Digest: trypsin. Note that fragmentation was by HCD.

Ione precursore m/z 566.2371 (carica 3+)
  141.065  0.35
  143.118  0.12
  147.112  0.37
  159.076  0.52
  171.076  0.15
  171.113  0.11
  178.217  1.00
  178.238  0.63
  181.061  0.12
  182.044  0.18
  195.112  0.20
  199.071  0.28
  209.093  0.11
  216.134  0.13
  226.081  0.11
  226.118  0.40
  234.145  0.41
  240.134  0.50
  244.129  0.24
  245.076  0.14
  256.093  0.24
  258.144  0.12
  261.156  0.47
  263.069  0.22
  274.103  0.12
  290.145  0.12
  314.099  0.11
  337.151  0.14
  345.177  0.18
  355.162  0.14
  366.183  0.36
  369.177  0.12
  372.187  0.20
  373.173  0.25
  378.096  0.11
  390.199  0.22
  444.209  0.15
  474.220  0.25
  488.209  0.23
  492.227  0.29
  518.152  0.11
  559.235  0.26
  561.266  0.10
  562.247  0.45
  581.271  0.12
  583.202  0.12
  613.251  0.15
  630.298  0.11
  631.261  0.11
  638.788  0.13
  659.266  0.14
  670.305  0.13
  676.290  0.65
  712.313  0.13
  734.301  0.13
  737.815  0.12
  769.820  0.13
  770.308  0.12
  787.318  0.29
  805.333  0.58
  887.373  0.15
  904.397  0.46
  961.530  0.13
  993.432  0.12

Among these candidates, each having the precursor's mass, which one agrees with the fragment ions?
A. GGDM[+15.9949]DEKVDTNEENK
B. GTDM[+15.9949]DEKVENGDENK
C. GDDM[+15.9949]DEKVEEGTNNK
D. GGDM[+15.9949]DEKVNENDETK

GTDM[+15.9949]DEKVENGDENK, option B. Matched b and y ions by option: 3 for A, 13 for B, 2 for C and 2 for D.

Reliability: 99%
Interpreted peaks: b2-H2O (141.065) | y1 (147.112) | b2 (159.076) | internal EK-H2O (240.134) | y2-NH3 (244.129) | internal DE (245.076) | b3-H2O (256.093) | internal EK (258.144) | y2 (261.156) | internal DM[+15.9949] (263.069) | b3 (274.103) | y3-H2O (372.187) | y3-NH3 (373.173) | internal DM[+15.9949]D (378.096) | y3 (390.199) | b5-H2O (518.152) | b10-H2O^2+ (559.235) | y5 (562.247) | y10^2+ (581.271) | y11^2+ (638.788) | y6-NH3 (659.266) | y6 (676.290) | y12^2+ (712.313) | y13-CH4SO^2+ (737.815) | y13^2+ (769.820) | y7-H2O (787.318) | y7 (805.333) | y8-NH3 (887.373) | y8 (904.397)